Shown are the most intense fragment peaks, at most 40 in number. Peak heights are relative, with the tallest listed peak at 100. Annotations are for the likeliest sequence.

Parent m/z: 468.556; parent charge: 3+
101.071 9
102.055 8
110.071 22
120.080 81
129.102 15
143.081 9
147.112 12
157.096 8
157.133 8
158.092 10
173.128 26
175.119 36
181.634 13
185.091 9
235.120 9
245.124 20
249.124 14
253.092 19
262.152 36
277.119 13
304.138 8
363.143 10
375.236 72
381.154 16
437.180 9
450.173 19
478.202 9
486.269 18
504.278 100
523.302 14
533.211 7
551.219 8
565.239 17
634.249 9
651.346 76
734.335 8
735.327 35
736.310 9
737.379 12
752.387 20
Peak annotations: 175.12 y1 +R | 262.15 y2 +S | 375.24 y3 +I | 504.28 y4 +E | 651.35 y5 +F | 185.09 b2 +SP | 437.18 b4 +HD | 565.24 b5 +Q | 158.09 y1-NH3 | 245.12 y2-NH3 | 486.27 y4-H2O | 304.14 b3-H2O | 157.10 a2 | 235.12 int(PH) | 249.12 int(TF) | 253.09 int(HD) | 277.12 int(FE) | 381.15 int(HDQ) | 478.20 int(PHDQ) | 101.07 immonium Q | 102.06 immonium E | 110.07 immonium H | 120.08 immonium F
Peptide call: SPHDQSTFEISR
Confidence: near certain, 99%
Share of listed intensity explained: 72%
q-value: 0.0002
Precursor neutral mass: 1402.646 Da
Residues whose order the peaks leave open: S1-P2, H3-D4, S6-T7

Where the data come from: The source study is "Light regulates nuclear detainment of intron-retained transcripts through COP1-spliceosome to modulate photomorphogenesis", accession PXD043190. Source species: Arabidopsis thaliana. Experimental condition: genotype: DCS3 overexpression (HA tag); treatment: immunoprecipitation bait DCS3 (HA tag). Digestion of the proteins employed trypsin. Fragmentation by HCD; spectra measured on Orbitrap Fusion.